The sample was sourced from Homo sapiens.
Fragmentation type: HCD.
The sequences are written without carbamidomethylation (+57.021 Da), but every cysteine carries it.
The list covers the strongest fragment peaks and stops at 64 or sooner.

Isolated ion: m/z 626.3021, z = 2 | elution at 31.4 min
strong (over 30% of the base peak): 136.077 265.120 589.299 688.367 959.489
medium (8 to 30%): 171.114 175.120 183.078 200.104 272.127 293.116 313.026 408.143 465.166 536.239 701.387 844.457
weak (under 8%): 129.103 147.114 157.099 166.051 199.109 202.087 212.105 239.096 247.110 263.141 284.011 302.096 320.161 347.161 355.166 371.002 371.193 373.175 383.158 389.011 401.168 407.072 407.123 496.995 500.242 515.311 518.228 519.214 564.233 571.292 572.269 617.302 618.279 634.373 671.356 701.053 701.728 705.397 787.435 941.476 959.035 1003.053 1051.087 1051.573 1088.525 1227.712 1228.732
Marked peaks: 129.103 int. GV-CO | 136.077 immonium Y | 157.099 int. GV | 171.114 int. PT-CO | 175.120 y1 | 199.109 int. PT | 265.120 a2 | 272.127 int. DGV | 293.116 b2 | 371.193 int. DGVV | 401.168 int. EDGV | 408.143 b3 | 465.166 b4 | 536.239 a5 | 564.233 b5 | 571.292 y5-H2O | 572.269 y5-NH3 | 589.299 y5 | 688.367 y6 | 787.435 y7 | 844.457 y8 | 941.476 y9-H2O | 959.489 y9 | 1088.525 y10
Top hit: YEDGVVPTTDR [very high]
Taxon: Homo sapiens
Neutral mass: 1250.590 Da
Order not fixed by the main ion series: P7-D10